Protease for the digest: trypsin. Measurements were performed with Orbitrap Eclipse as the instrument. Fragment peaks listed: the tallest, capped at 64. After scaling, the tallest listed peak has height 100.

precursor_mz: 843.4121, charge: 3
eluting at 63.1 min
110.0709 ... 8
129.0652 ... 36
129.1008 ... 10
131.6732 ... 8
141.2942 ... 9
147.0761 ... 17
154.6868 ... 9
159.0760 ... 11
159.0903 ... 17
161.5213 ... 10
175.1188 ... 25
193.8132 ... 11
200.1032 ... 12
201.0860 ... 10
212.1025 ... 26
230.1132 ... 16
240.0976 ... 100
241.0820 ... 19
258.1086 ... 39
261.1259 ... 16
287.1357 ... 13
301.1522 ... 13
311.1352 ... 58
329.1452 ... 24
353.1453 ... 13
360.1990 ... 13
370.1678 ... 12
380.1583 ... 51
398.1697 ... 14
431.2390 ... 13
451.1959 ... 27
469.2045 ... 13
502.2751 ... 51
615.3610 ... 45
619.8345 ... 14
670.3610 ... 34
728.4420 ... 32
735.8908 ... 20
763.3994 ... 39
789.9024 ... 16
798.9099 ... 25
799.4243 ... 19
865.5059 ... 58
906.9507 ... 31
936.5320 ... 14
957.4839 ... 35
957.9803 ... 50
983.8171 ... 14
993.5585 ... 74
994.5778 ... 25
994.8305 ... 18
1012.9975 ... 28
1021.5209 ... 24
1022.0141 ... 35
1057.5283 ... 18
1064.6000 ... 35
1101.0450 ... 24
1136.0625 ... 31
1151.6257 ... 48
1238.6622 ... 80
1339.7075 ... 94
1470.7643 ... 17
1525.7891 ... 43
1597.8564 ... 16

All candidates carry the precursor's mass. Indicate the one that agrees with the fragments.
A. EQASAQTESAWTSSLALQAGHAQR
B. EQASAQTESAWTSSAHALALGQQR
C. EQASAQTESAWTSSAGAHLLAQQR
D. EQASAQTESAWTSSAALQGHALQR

EQASAQTESAWTSSAGAHLLAQQR, listed as C.

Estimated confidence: confident, 99%
Fragment ions: 240.0976 (b2-H2O+), 1339.7075 (y13+), 1238.6622 (y12+), 993.5585 (y9+), 865.5059 (y7+), 311.1352 (b3-H2O+), 502.2751 (y4+), 957.9803 (y18++ M+1), 1151.6257 (y11+), 615.3610 (y5+), 1525.7891 (y14+), 763.3994 (y14++), 258.1086 (b2+), 129.0652 (int(AG)), 957.4839 (y18++), 1022.0141 (y19++ M+1), 1064.6000 (y10+), 670.3610 (y13++), 728.4420 (y6+), 1136.0625 (y22++), 906.9507 (y17++), 1012.9975 (y19-NH3++), 175.1188 (y1+), 798.9099 (y15++), 329.1452 (b3+), 1021.5209 (y19++), 241.0820 (b2-NH3+), 159.0903 (immonium W), 230.1132 (a2+), 789.9024 (y15-H2O++), 936.5320 (y8+), 619.8345 (y12++), 398.1697 (b4-H2O+), 469.2045 (b5-H2O+), 287.1357 (int(QAS)), 301.1522 (a3+), 431.2390 (y3+), 200.1032 (int(QA)), 159.0760 (int(AS)), 110.0709 (immonium H)